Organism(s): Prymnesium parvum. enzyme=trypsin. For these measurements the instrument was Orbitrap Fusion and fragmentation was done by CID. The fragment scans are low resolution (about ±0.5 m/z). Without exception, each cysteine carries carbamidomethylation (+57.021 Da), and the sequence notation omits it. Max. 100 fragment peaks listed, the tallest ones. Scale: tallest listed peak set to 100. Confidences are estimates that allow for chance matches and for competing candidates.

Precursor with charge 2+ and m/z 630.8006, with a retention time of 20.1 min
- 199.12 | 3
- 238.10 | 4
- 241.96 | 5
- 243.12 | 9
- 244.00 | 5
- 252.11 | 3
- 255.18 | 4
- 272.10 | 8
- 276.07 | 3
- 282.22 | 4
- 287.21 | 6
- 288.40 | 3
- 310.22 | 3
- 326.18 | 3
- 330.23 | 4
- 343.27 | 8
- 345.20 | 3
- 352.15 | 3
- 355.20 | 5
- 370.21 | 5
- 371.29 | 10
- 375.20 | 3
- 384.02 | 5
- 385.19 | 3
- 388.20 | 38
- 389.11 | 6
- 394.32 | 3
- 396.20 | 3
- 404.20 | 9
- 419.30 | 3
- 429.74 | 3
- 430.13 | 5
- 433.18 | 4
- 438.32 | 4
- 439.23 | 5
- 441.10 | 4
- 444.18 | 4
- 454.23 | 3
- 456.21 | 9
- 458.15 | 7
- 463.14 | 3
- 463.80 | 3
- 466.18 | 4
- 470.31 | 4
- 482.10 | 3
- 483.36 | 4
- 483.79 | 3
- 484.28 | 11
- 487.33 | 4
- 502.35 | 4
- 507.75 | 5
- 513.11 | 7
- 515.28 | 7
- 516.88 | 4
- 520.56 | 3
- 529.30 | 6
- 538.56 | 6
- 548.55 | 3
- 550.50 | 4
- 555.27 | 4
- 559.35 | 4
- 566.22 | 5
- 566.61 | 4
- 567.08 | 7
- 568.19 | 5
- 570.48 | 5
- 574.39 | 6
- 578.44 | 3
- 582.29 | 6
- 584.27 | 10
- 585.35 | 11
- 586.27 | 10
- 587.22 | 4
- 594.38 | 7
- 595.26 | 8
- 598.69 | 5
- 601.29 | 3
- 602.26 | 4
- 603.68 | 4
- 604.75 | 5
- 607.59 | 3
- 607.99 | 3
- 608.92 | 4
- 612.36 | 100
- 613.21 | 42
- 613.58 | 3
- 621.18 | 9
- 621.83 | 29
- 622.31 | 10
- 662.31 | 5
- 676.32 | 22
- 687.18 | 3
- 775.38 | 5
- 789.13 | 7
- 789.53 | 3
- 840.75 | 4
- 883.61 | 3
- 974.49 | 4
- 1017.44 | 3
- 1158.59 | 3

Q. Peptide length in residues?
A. Residues: 12.

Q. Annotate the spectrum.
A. 287.21 is b(3) | 326.18 is b(4)-H2O | 404.20 is y(3) | 444.18 is a(5) | 454.23 is b(5)-H2O | 585.35 is b(6) | 621.83 is precursor-H2O 2+ | 676.32 is y(6) | 974.49 is y(9) | 1017.44 is b(10)

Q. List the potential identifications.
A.
1) GQTGQISNACPK (confidence 0.99)

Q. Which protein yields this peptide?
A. SAP domain-containing protein (AB1Y20_009436, A0AB34K5P4), residues 401 to 412.

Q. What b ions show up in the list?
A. b3, b6 and b10.

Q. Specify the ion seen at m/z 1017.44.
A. The identity of the m/z 1017.44 peak is b(10): the first 10 residues (GQTGQISNAC), charge 1+.

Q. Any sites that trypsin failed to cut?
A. No, none.